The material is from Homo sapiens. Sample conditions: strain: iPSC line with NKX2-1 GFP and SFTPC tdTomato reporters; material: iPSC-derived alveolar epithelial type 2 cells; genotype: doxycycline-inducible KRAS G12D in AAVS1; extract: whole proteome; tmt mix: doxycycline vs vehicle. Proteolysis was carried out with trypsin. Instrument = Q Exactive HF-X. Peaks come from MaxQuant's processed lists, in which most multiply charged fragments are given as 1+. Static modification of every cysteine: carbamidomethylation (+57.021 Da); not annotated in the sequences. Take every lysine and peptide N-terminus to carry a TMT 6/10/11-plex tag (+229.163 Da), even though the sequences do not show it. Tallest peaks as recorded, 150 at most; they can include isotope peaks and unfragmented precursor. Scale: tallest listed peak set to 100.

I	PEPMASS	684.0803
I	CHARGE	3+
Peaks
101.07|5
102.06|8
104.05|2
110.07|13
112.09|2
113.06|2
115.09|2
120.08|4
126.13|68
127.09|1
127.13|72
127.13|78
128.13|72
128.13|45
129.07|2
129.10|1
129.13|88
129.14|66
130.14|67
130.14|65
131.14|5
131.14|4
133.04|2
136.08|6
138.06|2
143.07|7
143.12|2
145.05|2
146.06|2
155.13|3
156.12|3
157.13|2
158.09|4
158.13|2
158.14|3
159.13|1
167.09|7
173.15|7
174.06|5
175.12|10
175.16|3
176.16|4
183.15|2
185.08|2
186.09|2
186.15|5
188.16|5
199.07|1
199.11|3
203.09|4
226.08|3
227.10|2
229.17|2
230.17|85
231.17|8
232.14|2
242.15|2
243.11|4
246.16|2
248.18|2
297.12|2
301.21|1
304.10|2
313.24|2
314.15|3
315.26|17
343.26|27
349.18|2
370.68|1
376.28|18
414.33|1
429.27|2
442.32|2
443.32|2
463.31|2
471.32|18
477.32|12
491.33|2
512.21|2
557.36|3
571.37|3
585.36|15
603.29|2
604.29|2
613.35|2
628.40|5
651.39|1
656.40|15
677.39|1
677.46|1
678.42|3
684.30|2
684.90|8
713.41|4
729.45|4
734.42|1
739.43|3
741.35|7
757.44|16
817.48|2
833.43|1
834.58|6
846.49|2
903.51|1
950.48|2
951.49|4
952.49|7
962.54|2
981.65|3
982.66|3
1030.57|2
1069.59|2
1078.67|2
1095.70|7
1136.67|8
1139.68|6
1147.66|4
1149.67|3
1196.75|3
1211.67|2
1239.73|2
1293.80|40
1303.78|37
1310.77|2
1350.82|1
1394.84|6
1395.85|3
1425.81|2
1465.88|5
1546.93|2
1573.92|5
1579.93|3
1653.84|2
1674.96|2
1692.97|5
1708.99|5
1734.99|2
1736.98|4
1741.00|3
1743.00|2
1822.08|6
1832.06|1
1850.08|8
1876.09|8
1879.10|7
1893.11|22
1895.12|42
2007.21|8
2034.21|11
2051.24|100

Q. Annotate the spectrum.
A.
376.28,y1 +K
477.32,y2 +T
834.58,y3 +K
981.65,y4 +F
491.33,y4^2
1095.70,y5 +N
1196.75,y6 +T
1293.80,y7 +P
1394.84,y8 +T
1465.88,y9 +A
1579.93,y10 +N
343.26,b1 +L
471.32,b2 +Q
585.36,b3 +N
656.40,b4 +A
757.44,b5 +T
1069.59,b8 +PTN
1573.92,b10 +FK
1674.96,b11 +T
1078.67,y5-NH3
739.43,b5-H2O
315.26,a1
443.32,a2
557.36,a3
628.40,a4
729.45,a5
314.15,int QNA
817.48,int PTNFK
101.07,immonium Q
120.08,immonium F
230.17,tag ion
126.13,reporter ion
127.13,reporter ion
127.13,reporter ion
128.13,reporter ion
128.13,reporter ion
129.13,reporter ion
129.14,reporter ion
130.14,reporter ion
130.14,reporter ion
131.14,reporter ion
131.14,reporter ion
231.17,tag ion isotope
1395.85,y8 isotope

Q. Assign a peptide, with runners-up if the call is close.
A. LQNATPTNFKTK [0.99]